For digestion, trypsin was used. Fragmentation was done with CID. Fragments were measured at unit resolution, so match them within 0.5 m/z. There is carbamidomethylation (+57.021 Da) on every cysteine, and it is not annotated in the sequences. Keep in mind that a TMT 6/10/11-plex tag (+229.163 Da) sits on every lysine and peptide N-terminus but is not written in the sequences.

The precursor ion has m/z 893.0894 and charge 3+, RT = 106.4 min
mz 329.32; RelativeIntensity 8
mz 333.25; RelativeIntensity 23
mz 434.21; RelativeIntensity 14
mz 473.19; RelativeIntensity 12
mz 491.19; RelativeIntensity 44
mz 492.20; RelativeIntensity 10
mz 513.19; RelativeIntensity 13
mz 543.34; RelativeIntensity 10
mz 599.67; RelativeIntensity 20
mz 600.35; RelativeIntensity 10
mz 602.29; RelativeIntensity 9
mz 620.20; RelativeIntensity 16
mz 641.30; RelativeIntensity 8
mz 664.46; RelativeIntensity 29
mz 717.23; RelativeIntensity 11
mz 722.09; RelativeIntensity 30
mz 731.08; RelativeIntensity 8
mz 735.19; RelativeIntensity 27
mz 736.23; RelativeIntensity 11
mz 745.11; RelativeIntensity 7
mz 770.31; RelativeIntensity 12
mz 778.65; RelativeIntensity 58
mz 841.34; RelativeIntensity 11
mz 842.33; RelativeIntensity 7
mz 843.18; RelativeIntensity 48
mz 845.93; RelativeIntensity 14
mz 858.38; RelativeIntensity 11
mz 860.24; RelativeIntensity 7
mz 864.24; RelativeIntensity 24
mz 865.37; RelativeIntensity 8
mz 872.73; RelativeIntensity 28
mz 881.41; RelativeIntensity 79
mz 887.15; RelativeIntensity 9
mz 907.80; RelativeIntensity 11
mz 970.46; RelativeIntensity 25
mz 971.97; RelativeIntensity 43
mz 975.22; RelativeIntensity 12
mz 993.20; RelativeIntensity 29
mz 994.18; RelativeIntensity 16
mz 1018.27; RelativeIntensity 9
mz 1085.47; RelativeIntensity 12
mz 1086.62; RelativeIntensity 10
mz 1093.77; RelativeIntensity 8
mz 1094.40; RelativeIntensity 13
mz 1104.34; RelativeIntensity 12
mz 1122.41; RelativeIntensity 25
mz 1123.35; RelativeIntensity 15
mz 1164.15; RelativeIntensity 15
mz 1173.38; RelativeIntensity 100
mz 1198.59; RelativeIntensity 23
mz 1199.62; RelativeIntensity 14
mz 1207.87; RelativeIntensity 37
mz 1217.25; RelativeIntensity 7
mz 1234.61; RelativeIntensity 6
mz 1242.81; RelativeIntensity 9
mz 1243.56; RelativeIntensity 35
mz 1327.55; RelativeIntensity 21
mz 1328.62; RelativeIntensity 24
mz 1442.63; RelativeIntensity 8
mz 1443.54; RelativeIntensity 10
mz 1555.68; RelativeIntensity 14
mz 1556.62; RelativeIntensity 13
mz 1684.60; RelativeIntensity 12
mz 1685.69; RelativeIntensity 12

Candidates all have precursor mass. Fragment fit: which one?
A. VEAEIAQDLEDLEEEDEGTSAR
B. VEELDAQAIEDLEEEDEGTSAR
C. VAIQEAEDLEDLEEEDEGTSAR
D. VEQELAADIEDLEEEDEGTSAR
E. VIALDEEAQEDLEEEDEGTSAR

The answer is C, VAIQEAEDLEDLEEEDEGTSAR. Number of matched b and y ions: 17 for A, 15 for B, 20 for C, 16 for D and 15 for E.

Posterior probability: 99%
Interpreted peaks: b1 329.32 | y3 333.25 | y4 434.21 | y5-H2O 473.19 | y5 491.19 | y5 isotope 492.20 | b3 513.19 | b8++ 543.34 | y6-H2O 602.29 | y6 620.20 | b4 641.30 | b10++ 664.46 | y7-H2O 717.23 | b11++ 722.09 | y13-H2O++ 731.08 | y7 735.19 | y7 isotope 736.23 | b5 770.31 | b12++ 778.65 | b6 841.34 | b6 isotope 842.33 | b13++ 843.18 | y8 864.24 | y8 isotope 865.37 | parent-H2O+++ 887.15 | b14++ 907.80 | b7 970.46 | b15++ 971.97 | y9-H2O 975.22 | y9 993.20 | y9 isotope 994.18 | b8 1085.47 | b17++ 1094.40 | y10-H2O 1104.34 | y10 1122.41 | y10 isotope 1123.35 | b19-H2O++ 1164.15 | b19++ 1173.38 | b9 1198.59 | b9 isotope 1199.62 | b21-H2O++ or b21-NH3++ 1243.56 | b10 1327.55 | b11 1442.63 | b12 1555.68 | b12 isotope 1556.62